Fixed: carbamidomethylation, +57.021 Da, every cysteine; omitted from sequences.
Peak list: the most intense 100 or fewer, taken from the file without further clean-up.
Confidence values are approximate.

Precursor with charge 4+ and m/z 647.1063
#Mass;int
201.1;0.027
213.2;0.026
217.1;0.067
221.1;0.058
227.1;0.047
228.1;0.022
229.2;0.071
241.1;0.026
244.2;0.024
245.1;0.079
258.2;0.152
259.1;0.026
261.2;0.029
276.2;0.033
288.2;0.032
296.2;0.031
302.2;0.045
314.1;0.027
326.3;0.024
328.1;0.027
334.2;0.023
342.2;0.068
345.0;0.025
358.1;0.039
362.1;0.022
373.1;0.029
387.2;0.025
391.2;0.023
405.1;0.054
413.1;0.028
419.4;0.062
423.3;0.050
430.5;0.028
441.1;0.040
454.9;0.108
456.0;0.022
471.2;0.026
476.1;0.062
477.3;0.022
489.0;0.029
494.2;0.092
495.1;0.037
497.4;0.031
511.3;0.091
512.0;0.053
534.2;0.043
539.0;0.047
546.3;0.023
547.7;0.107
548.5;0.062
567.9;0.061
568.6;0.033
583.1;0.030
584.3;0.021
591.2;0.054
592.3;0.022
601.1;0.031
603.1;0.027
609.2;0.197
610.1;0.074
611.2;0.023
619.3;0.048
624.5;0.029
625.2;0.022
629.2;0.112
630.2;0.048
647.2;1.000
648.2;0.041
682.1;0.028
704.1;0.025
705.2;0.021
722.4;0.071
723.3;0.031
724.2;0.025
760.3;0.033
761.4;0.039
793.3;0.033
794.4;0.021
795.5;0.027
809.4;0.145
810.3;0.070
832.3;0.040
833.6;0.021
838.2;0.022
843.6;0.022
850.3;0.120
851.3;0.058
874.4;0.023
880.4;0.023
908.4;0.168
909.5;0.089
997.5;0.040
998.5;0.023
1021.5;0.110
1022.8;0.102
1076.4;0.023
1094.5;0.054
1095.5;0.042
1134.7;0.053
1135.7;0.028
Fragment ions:
  423.3 y3+ +FTR
  494.2 y4+ +A
  609.2 y5+ +D
  722.4 y6+ +L
  793.3 y7+ +A
  850.3 y8+ +G
  997.5 y9+ +F
  1094.5 y10+ +P
  547.7 y10++
  809.4 b7+
  908.4 b8+ +V
  454.9 b8++
  1021.5 b9+ +L
  511.3 b9++
  567.9 b10++ +L
  624.5 b11++ +L
  591.2 y5-H2O+
  832.3 y8-H2O+
  1076.4 y10-H2O+
  495.1 y4+ 13C
  592.3 y5-H2O+ 13C
  610.1 y5+ 13C
  723.3 y6+ 13C
  794.4 y7+ 13C
  810.3 b7+ 13C
  851.3 y8+ 13C
  909.5 b8+ 13C
  998.5 y9+ 13C
  1095.5 y10+ 13C
Peptide candidates:
#1 ALLREPEVLLLDEPFGALDAFTR | near certain, 99%
Theoretical neutral mass: 2584.3901 Da
Protein match: Aliphatic sulfonates import ATP-binding protein SsuB (ssuB, P97027)
Protein positions: 144-166
Organism: Bacillus subtilis
Order not fixed by the main ion series: A1-E7, D12-E13, F21-R23

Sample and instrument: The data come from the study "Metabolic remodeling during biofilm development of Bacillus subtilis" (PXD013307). Sample species: Bacillus subtilis subsp. subtilis NCIB 3610 = ATCC 6051 = DSM 10. The sample: strain: NCIB 3610; material: pellicle biofilm cells; time: 28 h. Digest: trypsin. The technique used to fragment the peptides was HCD. MS2 resolution: low (0.5 m/z tolerance).